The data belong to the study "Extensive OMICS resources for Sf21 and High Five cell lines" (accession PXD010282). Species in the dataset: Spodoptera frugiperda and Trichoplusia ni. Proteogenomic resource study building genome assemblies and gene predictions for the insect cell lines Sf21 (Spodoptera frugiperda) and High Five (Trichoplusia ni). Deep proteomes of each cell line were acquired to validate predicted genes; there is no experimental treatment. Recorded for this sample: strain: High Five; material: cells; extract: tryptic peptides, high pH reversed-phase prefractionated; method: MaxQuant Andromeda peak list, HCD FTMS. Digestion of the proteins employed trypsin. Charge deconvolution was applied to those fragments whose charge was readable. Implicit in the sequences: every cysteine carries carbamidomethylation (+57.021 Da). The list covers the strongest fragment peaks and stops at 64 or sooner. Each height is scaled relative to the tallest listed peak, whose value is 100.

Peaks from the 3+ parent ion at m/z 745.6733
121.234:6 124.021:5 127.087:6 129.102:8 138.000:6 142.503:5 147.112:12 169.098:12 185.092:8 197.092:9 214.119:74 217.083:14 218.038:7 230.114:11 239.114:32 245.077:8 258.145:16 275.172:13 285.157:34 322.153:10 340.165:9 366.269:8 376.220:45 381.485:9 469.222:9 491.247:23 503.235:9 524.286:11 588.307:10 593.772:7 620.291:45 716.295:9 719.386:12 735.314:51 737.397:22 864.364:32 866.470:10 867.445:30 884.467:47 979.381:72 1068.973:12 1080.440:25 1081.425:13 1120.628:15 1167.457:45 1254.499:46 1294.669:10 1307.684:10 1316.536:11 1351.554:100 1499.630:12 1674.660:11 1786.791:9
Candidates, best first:
  VNAITHTFPSSTDEDEDTQK: 0.99
Theoretical neutral mass: 2233.9975 Da; Bond coverage: 15 of 19; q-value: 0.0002; Taxon: Trichoplusia ni; Neutral mass: 2233.998 Da
Assigned peaks: 147.11 y1+, 275.17 y2+, 376.22 y3+, 491.25 y4+, 620.29 y5+, 735.31 y6+, 864.36 y7+, 979.38 y8+, 1080.44 y9+, 1167.46 y10+, 1254.50 y11+, 1351.55 y12+, 214.12 b2+, 285.16 b3+, 737.40 b7+, 884.47 b8+, 129.10 y1-H2O+, 258.15 y2-NH3+, 197.09 b2-NH3+, 719.39 b7-H2O+, 867.45 b8-NH3+, 185.09 internal-PS, 217.08 internal-TD, 230.11 internal-TQ, 239.11 internal-TH, 245.08 internal-DE, 322.15 internal-THT-H2O, 340.17 internal-THT